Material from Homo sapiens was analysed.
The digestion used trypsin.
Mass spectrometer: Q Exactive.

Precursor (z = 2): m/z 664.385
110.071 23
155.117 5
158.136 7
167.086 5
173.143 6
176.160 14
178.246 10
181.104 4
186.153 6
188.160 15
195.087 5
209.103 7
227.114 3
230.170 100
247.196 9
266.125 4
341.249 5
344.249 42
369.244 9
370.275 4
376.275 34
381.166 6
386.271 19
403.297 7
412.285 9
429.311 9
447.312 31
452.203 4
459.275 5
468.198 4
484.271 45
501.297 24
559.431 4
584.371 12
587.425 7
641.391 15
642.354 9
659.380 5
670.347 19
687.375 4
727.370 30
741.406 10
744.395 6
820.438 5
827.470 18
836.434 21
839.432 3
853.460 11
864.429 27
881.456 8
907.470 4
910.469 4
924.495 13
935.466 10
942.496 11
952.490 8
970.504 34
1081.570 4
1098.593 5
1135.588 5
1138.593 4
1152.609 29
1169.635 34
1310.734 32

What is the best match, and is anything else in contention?
[TMT6plex]-RDWGHAK[TMT6plex] (confidence 0.99)

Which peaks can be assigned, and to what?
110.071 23 Imm-H
155.117 5 unknown
158.136 7 unknown
167.086 5 unknown
173.143 6 unknown
176.160 14 unknown
178.246 10 unknown
181.104 4 unknown
186.153 6 unknown
188.160 15 unknown
195.087 5 int. GH
209.103 7 int. HA
227.114 3 unknown
230.170 100 whole tag
247.196 9 unknown
266.125 4 int. GHA
341.249 5 unknown
344.249 42 unknown
369.244 9 unknown
370.275 4 unknown
376.275 34 y1
381.166 6 int. WGH
386.271 19 b1
403.297 7 unknown
412.285 9 unknown
429.311 9 unknown
447.312 31 y2
452.203 4 int. WGHA
459.275 5 unknown
468.198 4 unknown
484.271 45 b2-NH3
501.297 24 b2
559.431 4 unknown
584.371 12 y3
587.425 7 unknown
641.391 15 y4
642.354 9 unknown
659.380 5 a3
670.347 19 b3-NH3
687.375 4 b3
727.370 30 b4-NH3
741.406 10 unknown
744.395 6 b4
820.438 5 unknown
827.470 18 y5
836.434 21 unknown
839.432 3 unknown
853.460 11 a5
864.429 27 b5-NH3
881.456 8 b5
907.470 4 unknown
910.469 4 unknown
924.495 13 a6
935.466 10 b6-NH3
942.496 11 y6
952.490 8 b6
970.504 34 unknown
1081.570 4 unknown
1098.593 5 unknown
1135.588 5 unknown
1138.593 4 unknown
1152.609 29 unknown
1169.635 34 unknown
1310.734 32 unknown

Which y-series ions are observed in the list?
y1, y2, y3, y4, y5 and y6.

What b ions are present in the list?
b1, b2, b3, b4, b5 and b6.

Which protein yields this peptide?
GDP-mannose 4,6 dehydratase (GMDS, O60547), residues 247 to 253.